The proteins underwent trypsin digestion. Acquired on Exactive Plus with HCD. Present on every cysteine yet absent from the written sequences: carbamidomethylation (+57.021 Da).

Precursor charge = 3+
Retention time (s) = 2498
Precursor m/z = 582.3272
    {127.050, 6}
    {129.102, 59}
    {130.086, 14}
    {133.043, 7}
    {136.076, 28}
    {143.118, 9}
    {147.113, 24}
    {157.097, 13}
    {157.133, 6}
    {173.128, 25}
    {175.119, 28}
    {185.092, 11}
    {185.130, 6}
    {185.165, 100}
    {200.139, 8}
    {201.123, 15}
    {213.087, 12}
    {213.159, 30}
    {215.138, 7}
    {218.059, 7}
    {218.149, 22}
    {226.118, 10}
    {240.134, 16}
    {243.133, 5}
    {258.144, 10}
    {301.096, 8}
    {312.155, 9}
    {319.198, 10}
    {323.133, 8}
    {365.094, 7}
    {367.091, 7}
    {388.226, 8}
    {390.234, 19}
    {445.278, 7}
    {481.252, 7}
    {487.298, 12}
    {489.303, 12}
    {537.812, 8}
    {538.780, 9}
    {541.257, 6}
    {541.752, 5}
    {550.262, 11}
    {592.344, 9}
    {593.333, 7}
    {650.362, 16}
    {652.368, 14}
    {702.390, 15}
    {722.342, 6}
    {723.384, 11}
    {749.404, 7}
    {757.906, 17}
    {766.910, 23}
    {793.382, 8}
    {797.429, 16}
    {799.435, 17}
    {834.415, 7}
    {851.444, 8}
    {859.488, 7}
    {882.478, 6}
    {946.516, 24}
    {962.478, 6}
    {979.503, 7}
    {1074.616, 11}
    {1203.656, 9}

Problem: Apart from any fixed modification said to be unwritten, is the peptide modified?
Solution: Modifications to report: none.

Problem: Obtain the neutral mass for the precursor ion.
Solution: It is 1743.960 Da, since (m/z − 1.00728) × 3 gives that value.

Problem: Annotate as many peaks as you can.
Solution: 147.11 (y1 +K), 218.15 (y2 +A), 319.20 (y3 +T), 390.23 (y4 +A), 489.30 (y5 +V), 859.49 (y8 +EQL), 946.52 (y9 +S), 1074.62 (y10 +K), 537.81 (y10^2+), 1203.66 (y11 +E), 702.39 (y13^2+ +TV), 766.91 (y14^2+ +E), 213.16 (b2 +VI), 129.10 (y1-18), 130.09 (y1-17), 200.14 (y2-18), 201.12 (y2-17), 757.91 (y14-18^2+), 185.17 (a2), 215.14 (int(IE-28)), 240.13 (int(EK-18)), 243.13 (int(IE)), 258.14 (int(EK))

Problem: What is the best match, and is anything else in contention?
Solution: VIETVEKSEQLVATAK (0.99)
Probably co-isolated: CGM(ox)FYVNVR [z=2] - 175.12 (y1), 218.06 (b2), 365.09 (b3), 487.30 (y4), 650.36 (y5), 797.43 (y6)